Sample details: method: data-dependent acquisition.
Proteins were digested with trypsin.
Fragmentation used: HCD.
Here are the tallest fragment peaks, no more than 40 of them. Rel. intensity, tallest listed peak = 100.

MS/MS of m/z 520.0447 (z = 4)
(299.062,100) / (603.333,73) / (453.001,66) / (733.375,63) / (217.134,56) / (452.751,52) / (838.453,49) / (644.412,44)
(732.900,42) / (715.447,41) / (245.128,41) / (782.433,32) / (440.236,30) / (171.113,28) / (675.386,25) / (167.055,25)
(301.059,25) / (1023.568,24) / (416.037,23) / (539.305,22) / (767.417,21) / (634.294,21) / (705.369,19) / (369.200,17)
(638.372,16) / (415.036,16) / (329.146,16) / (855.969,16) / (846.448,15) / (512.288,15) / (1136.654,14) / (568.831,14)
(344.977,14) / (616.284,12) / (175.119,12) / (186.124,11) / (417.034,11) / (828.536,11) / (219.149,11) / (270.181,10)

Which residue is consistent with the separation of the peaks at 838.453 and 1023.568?
Gap 185.115: lysine (K) with carbamidomethylation, residue mass 185.116.

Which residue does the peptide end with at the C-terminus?
Arginine (R)

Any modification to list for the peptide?
Yes, this peptide has carbamidomethylation on K12.

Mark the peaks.
175.119: y_1+, 369.200: y_3+, 440.236: y_4+, 539.305: y_5+, 638.372: y_6+, 767.417: y_7+, 838.453: y_8+, 1023.568: y_9+, 512.288: y_9++, 1136.654: y_10+, 568.831: y_10++, 675.386: y_13++, 732.900: y_14++, 782.433: y_15++, 855.969: y_16++, 603.333: y_17+++, 452.751: y_17++++, 171.113: b_2+, 270.181: b_3+, 329.146: int VDGG, 453.001: y_17++++ 13C

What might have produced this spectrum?
#1 IGVPFVDGGVIK[+57.0215]AEVVAHGR | strong, 90%